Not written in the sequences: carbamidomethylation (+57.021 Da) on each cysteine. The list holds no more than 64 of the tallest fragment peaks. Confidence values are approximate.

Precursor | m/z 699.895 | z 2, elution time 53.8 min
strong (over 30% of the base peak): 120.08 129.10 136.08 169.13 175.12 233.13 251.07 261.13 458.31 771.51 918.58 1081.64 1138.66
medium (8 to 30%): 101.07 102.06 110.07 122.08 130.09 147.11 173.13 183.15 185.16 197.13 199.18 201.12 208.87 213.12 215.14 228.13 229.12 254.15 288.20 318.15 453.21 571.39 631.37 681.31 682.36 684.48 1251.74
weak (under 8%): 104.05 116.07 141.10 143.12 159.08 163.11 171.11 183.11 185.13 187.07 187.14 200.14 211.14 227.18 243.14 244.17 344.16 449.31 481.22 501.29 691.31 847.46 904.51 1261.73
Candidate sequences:
1. M(ox)LGYFSLIGLLR 99%
Molecular formula: C66H107N15O16S
Calculated monoisotopic mass: 1397.7741 Da
Explained intensity: 63%
Bond coverage: 10 of 11
Protein match: Eukaryotic translation initiation factor 3 subunit L (PMEA_00002043, A0AAU9W6G1)
Residues: 241-252
What each peak is: 175.12 y1, 288.20 y2, 458.31 y4, 571.39 y5, 684.48 y6, 771.51 y7, 918.58 y8, 1081.64 y9, 1138.66 y10, 1251.74 y11, 261.13 b2, 318.15 b3, 197.13 b2-CH4SO, 254.15 b3-CH4SO, 233.13 a2, 143.12 int. LG-CO, 171.11 int. LG, 173.13 int. SL-CO, 183.11 int. SL-H2O, 199.18 int. LI-CO, 201.12 int. SL, 227.18 int. LI, 104.05 Imm-M, 120.08 Imm-F, 136.08 Imm-Y

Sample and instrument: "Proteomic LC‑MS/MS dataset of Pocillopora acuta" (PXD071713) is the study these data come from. Sample species: Pocillopora acuta. The sample: material: whole larvae (pool of 10); time: planula larva. The digestion used trypsin. The fragmentation method was HCD, and the measurements were made on Q Exactive HF.